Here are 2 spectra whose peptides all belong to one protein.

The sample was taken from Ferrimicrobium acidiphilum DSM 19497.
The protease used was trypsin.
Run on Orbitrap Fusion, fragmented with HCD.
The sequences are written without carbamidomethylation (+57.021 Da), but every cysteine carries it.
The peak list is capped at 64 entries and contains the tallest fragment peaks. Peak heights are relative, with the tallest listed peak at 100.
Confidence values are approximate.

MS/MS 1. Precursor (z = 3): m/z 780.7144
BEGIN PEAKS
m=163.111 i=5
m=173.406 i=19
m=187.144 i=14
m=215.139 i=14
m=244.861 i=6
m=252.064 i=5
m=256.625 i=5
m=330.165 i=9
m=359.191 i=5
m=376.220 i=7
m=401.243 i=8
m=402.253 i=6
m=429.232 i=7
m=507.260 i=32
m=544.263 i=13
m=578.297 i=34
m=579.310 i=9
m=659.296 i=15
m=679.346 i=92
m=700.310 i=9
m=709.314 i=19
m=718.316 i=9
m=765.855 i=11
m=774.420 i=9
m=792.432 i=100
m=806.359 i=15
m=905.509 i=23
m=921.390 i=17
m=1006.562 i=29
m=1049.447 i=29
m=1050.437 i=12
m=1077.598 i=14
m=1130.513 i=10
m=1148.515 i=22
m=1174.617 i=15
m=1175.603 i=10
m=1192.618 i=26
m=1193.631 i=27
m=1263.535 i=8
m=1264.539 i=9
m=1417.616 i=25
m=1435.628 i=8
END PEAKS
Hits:
1. ITDVDDFDQVDATLLTAMQTK, probability 0.99
Fragment matches:
187.144  a2
215.139  b2
330.165  b3
359.191  y3-17
376.220  y3
401.243  a4
429.232  b4
507.260  y4
544.263  b5
578.297  y5
659.296  b6
679.346  y6
774.420  y7-18
792.432  y7
806.359  b7
905.509  y8
921.390  b8
1006.562  y9
1049.447  b9
1077.598  y10
1130.513  b10-18
1148.515  b10
1174.617  y11-18
1175.603  y11-17
1192.618  y11
1193.631  y11 M+1
1263.535  b11
1264.539  b11 M+1
1417.616  b13-18
1435.628  b13

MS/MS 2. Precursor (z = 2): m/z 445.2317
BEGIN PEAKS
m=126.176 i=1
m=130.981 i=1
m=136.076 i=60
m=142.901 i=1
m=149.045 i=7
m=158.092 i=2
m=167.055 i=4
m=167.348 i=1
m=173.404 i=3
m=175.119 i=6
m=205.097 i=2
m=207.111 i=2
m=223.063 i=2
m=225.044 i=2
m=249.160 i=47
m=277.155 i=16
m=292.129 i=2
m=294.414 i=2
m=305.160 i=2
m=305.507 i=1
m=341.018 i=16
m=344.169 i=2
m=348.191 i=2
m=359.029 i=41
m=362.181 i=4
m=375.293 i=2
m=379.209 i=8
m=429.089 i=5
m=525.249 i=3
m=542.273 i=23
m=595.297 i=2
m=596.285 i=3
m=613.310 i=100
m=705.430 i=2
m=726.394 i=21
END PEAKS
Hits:
1. YLAYGFR, probability 0.99
Fragment matches:
136.076  imm. Y
158.092  y1-17
175.119  y1
205.097  int GF
249.160  a2
277.155  b2
292.129  int AYG
305.160  y2-17
348.191  b3
362.181  y3-17
379.209  y3
525.249  y4-17
542.273  y4
596.285  y5-17
613.310  y5
726.394  y6

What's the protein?
Transketolase (tkt1, A0A0D8FXP6).

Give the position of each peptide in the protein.
YLAYGFR (218-224), ITDVDDFDQVDATLLTAMQTK (228-248).

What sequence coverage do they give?
A total of 28 of 661 residues (4%).